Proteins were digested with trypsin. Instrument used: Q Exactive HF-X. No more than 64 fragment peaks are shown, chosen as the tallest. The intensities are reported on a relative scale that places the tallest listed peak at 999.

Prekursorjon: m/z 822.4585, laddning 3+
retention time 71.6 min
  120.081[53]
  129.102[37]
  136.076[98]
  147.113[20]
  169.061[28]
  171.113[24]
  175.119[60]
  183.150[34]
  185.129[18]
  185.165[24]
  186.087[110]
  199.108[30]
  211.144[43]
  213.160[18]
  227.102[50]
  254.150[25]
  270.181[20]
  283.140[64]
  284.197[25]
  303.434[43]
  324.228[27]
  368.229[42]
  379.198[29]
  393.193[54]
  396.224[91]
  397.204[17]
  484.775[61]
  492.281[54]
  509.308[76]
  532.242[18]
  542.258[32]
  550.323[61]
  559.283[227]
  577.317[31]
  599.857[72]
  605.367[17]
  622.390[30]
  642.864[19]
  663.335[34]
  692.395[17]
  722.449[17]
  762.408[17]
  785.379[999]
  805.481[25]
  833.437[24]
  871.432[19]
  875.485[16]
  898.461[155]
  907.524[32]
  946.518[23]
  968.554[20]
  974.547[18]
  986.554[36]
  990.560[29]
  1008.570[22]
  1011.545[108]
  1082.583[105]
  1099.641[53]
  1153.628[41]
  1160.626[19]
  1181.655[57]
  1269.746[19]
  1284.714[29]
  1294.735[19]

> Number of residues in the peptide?
Number of residues: 23.

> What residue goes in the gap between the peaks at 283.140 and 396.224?
The observed gap, 113.084, agrees with the residue mass of leucine or isoleucine (L/I), 113.084.

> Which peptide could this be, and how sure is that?
ANPLLIDAVTYLVALIPEPSAER
Posterior probability: 0.99

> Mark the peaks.
175.119  y1 +R
559.283  y5
785.379  y7 +PE
393.193  y7^2+
898.461  y8 +I
1011.545  y9 +L
1082.583  y10 +A
1181.655  y11 +V
1294.735  y12 +L
186.087  b2 +AN
283.140  b3 +P
396.224  b4 +L
509.308  b5 +L
622.390  b6 +I
907.524  b9 +DAV
1008.570  b10 +T
1284.714  b12 +YL
542.258  y5-NH3
169.061  b2-NH3
379.198  b4-NH3
492.281  b5-NH3
605.367  b6-NH3
990.560  b10-H2O
1153.628  b11-H2O
368.229  a4
171.113  int(AV)
183.150  int(PL-CO)
185.129  int(AL)
185.165  int(LV-CO)
199.108  int(PE-CO)
211.144  int(PL)
213.160  int(LV)
227.102  int(PE)
284.197  int(LVA)
324.228  int(PLL)
136.076  immonium Y

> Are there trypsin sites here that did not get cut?
No.